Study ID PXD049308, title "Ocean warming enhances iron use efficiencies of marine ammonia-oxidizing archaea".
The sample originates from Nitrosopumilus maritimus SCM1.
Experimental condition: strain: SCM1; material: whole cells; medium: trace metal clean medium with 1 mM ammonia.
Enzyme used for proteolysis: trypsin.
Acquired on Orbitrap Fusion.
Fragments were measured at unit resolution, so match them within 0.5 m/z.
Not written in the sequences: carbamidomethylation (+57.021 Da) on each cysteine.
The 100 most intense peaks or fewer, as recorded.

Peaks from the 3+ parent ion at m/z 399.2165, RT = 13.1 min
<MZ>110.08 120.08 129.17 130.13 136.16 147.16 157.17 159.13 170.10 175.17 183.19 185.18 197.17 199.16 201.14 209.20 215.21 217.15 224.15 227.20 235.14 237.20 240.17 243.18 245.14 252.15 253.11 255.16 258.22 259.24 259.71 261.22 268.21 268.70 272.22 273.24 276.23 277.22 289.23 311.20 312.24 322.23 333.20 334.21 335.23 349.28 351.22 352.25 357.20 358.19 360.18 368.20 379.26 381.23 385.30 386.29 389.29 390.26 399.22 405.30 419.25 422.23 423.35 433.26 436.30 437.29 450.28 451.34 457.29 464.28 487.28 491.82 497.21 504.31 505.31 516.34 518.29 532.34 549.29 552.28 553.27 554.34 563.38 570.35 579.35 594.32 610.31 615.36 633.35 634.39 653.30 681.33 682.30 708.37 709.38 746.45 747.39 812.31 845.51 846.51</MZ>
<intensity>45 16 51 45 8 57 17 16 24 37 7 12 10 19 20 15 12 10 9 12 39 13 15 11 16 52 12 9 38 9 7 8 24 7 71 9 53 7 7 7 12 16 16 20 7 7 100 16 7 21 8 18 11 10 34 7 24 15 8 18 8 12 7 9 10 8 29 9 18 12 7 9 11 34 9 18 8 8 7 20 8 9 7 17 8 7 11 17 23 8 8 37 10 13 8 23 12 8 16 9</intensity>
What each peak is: 110.08 Imm-H, 129.17 y1-18, 147.16 y1, 197.17 b2-17, 258.22 y2-18, 276.23 y2, 333.20 b3-18, 334.21 b3-17, 351.22 b3, 352.25 b3+i, 389.29 y3, 433.26 b4-17, 450.28 b4, 451.34 b4+i, 487.28 y4-17, 491.82 y8(2+), 504.31 y4, 505.31 y4+i, 563.38 b5, 633.35 y5, 634.39 y5+i, 746.45 y6, 747.39 y6+i, 845.51 y7, 846.51 y7+i
Proposed sequence: VNHVIEDIEK (99%)
PTMs: none
Molecular formula: C52H86N14O18
Theoretical neutral mass: 1194.6245 Da
Backbone bonds with an ion: 8 of 9
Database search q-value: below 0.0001
From protein: 1,4-dihydroxy-6-naphtoate synthase (mqnD, A9A4F3)
Residues the ladder does not order: V1-N2